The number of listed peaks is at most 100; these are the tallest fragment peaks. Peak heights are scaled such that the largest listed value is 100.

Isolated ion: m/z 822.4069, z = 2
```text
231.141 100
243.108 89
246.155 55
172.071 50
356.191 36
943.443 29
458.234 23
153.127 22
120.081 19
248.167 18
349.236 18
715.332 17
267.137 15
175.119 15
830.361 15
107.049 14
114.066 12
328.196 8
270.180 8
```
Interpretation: [Carbamyl]-QAIMTILDQEPDAR
Reliability: strong
Mods: carbamylation on the N-terminus; Chemical formula: C68H114N20O25S; Bonds covered: 9 of 13; Protein match: Meprin A subunit alpha (Mep1a, Q64230); Residues: 508-521; Protein's organism: Rattus norvegicus; Precursor neutral mass: 1642.799 Da; Order not fixed by the main ion series: M4-I6, Q9-E10, P11-D12
Peaks accounted for:
175.12,y1
246.16,y2
458.23,y4
715.33,y6
830.36,y7
943.44,y8
172.07,b1
243.11,b2
356.19,b3
328.20,a3

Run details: organism=Rattus norvegicus. The sample: method: nanoLC-MS/MS, data-dependent acquisition, label-free. Enzymatic digestion was performed using trypsin.